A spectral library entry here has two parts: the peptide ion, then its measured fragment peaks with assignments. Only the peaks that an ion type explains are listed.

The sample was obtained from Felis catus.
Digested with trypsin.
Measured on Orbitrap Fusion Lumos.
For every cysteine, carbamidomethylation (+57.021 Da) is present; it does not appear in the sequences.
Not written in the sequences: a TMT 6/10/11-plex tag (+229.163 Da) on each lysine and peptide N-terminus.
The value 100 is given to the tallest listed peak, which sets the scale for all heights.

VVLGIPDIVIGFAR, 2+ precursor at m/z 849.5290
120.081 10 imm. F
175.119 19 y1
213.087 12 internal PD
229.130 8 y2-NH3
230.170 75 whole tag
246.155 4 y2
270.181 4 internal VLG
301.244 50 a1
326.171 17 internal IPD
329.238 94 b1
400.312 13 a2
425.239 11 internal PDIV
428.307 68 b2
433.219 5 y4-NH3
450.244 7 y4
513.397 9 a3
538.324 4 internal PDIVI
541.391 36 b3
546.303 7 y5-NH3
563.329 5 y5
595.344 4 internal PDIVIG
598.413 78 b4
662.400 9 y6
683.503 17 a5
711.496 82 b5
775.482 98 y7
840.526 6 prec-H2O^2+
890.507 5 y8
923.576 40 b7
970.539 5 y9-NH3
987.562 100 y9
1036.664 9 b8
1100.648 9 y10
1135.729 10 b9
1157.667 86 y11
1248.816 5 b10
1270.750 74 y12
1369.818 100 y13
Confidence: 99%

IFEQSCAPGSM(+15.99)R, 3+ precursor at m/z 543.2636
101.071 6 imm. Q
102.055 5 imm. E
133.043 16 imm. C(cam)
175.119 8 y1
230.170 14 whole tag
250.134 9 y5-CH4SO^2+
282.134 34 y5^2+
315.260 7 a1
343.254 23 b1
402.209 13 y4-CH4SO
466.207 12 y4
490.322 48 b2
499.262 100 y5-CH4SO
563.260 64 y5
570.299 23 y6-CH4SO
591.371 5 a3
619.365 66 b3
634.297 17 y6
719.426 8 a4
730.330 15 y7-CH4SO
747.423 34 b4
794.326 7 y7
806.465 4 a5
816.444 21 b5-H2O
817.359 13 y8-CH4SO
834.455 16 b5
966.486 5 a6
994.487 10 b6
1065.521 6 b7
Confidence: 99%

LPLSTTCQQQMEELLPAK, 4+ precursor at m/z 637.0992
230.170 17 whole tag
272.686 29 y3^2+
315.259 7 a1
343.254 22 b1
376.275 39 y1
385.185 5 internal QQQ
447.313 23 y2
544.365 100 y3
553.390 20 b3
622.411 5 b4-H2O
640.422 11 b4
723.461 8 b5-H2O
741.468 13 b5
824.506 5 b6-H2O
842.516 9 b6
1002.548 8 b7
1130.606 11 b8
1258.662 7 b9
Confidence: 99%